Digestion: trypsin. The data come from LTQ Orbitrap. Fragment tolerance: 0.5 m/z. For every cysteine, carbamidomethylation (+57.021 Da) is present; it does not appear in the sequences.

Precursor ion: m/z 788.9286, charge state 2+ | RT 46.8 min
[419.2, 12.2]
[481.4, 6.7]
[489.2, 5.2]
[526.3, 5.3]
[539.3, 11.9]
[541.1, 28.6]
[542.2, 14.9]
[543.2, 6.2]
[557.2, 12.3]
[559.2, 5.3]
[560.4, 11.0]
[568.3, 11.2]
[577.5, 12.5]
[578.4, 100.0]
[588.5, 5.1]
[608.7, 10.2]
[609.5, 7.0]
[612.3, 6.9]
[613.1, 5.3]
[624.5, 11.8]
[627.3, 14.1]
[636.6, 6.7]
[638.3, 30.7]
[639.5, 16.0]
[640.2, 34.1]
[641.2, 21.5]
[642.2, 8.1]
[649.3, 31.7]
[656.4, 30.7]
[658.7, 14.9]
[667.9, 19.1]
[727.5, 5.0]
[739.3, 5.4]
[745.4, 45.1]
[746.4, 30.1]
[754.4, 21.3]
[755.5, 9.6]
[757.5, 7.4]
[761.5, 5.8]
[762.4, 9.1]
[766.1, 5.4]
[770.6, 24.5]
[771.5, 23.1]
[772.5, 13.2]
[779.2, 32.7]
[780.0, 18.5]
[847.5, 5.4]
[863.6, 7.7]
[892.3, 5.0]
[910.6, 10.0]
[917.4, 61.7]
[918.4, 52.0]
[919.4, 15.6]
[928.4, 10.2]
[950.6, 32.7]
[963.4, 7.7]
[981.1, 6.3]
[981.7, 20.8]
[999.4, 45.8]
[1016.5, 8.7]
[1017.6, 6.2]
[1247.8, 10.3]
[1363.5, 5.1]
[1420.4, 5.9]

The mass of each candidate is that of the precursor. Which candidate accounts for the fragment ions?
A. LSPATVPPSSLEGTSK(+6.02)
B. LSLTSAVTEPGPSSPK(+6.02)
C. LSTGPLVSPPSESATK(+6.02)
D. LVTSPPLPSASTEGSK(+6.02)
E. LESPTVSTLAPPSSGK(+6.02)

Answer: E

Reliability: near certain
Labelled peaks: y5 481.4 | y6-H2O 560.4 | y6 578.4 | y13^2+ 624.5 | b6 627.3 | y7 649.3 | y14^2+ 667.9 | y8 762.4 | y9 863.6 | b9-H2O 910.6 | b9 928.4 | y10 950.6 | b10 999.4 | y13 1247.8